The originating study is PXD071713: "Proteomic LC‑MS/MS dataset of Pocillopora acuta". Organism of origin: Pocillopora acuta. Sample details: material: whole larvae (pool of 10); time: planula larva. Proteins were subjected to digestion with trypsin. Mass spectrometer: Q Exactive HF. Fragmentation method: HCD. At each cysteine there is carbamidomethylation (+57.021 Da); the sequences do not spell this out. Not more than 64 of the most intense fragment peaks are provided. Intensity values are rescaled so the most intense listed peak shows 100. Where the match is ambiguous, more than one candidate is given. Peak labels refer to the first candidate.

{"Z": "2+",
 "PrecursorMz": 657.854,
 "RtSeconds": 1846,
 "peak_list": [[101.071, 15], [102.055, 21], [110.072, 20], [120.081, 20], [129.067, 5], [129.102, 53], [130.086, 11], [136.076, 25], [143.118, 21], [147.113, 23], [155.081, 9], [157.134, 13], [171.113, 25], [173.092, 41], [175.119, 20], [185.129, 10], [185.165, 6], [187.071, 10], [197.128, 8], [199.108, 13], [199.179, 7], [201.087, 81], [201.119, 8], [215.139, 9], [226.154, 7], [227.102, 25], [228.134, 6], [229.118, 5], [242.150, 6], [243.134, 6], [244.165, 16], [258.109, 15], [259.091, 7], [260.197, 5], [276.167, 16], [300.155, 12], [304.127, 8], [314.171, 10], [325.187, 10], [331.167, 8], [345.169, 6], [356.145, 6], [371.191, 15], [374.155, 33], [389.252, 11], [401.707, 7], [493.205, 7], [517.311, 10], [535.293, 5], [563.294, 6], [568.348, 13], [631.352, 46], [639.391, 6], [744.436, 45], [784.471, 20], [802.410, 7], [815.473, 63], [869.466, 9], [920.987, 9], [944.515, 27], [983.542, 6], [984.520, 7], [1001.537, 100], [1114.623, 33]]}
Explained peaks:
* 101.071 = imm Q
* 102.055 = imm E
* 143.118 = internal-LG-CO
* 157.134 = internal-AL-CO
* 171.113 = internal-LG
* 173.092 = a2
* 175.119 = y1
* 185.129 = internal-AL
* 187.071 = internal-GE
* 197.128 = internal-IT-H2O
* 201.087 = b2
* 215.139 = internal-IT
* 228.134 = internal-LN
* 242.150 = internal-QI
* 243.134 = internal-EL
* 258.109 = internal-GEA
* 276.167 = y2
* 300.155 = internal-ELG
* 314.171 = b3
* 371.191 = b4
* 389.252 = y3
* 517.311 = y4
* 631.352 = y5
* 744.436 = y6
* 815.473 = y7
* 944.515 = y8
* 984.520 = y9-NH3
* 1001.537 = y9
* 1114.623 = y10
Best hit: AELGEALNQITR (very strong)
PTMs: none
Chemical formula: C55H95N17O20
Calculated mass: 1313.6939 Da
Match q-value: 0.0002
Protein match: Rootletin-like coiled-coil domain-containing protein (pdam_00009995, A0A3M6V0K0)
Order not fixed by the main ion series: A1-E2